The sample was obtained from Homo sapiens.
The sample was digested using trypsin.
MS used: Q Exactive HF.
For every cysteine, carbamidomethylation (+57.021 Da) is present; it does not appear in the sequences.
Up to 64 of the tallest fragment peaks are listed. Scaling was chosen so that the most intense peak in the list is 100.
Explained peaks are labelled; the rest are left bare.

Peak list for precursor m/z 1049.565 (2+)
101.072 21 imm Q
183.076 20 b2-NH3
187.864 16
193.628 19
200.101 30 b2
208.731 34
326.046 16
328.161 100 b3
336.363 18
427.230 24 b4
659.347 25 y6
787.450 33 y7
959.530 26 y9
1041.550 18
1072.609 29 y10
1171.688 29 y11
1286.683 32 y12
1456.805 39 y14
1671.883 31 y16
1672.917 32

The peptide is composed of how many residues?
Its length is 20 residues.

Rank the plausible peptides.
AQQVSQGLDVLTAKVENAAR
How sure: confident

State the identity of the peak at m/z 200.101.
For m/z 200.101, the assignment is b2: the first 2 residues (AQ), charge 1+.

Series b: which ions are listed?
b2, b3 and b4.